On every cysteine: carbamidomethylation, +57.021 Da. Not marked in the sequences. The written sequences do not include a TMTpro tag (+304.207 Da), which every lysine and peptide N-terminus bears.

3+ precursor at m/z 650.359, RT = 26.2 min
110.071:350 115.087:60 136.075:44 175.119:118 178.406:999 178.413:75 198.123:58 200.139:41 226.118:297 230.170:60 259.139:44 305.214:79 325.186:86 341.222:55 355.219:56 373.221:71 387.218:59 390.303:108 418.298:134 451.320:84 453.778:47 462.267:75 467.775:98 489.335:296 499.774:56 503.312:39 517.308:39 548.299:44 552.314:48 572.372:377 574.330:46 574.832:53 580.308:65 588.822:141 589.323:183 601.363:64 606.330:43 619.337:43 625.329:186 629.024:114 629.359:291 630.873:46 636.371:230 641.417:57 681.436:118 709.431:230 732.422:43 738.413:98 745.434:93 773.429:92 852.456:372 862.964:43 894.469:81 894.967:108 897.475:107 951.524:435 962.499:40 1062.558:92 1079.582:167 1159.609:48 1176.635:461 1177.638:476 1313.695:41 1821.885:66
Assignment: IAM[+15.9949]HPQVNIYSVTR (0.99)
Explained intensity: 66%
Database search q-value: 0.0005
Protein: Fascin (FSCN1, Q16658)
Residues: 136-149
Measured neutral mass: 1948.055 Da
Termini: one end was not made by the enzyme
Residues the ladder does not order: S11-T13
Assignments: H immonium at 110.071, Y immonium at 136.075, y1 at 175.119, int PQ-CO at 198.123, int PQ at 226.118, y2-NH3 at 259.139, whole tag at 305.214, int PQV at 325.186, b4 2+ at 387.218, a1 at 390.303, b1 at 418.298, y4 at 462.267, b2 at 489.335, b6 2+ at 499.774, int PQVNI at 552.314, b3-CH4SO at 572.372, y10-NH3 2+ at 580.308, y10 2+ at 588.822, y10 2+ M+1 at 589.323, b8 2+ at 606.330, y5 at 625.329, parent-CH4SO 3+ at 629.024, b3 at 636.371, b4-CH4SO at 709.431, y6 at 738.413, a4 at 745.434, b4 at 773.429, y7 at 852.456, y8 at 951.524, y9-NH3 at 1062.558, y9 at 1079.582, y10-NH3 at 1159.609, y10 at 1176.635, y10 M+1 at 1177.638, y11 at 1313.695

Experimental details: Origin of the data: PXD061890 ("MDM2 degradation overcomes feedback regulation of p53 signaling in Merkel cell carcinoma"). Species: Homo sapiens. The study tests whether degrading MDM2 (KTX-049, KT-253) activates p53 more potently than inhibiting it (DS-3032) in Merkel cell carcinoma. In this dataset, virus-positive MCC cell lines MKL-1 and WaGa were treated in triplicate with DMSO, KTX-049 or DS-3032 for 1 or 24 h. Their proteomes were profiled by TMT multiplexing, with each run being one fraction of a cell-line plex. Digestion: trypsin. Fragment spectra were generated by HCD and measured on Orbitrap Fusion Lumos.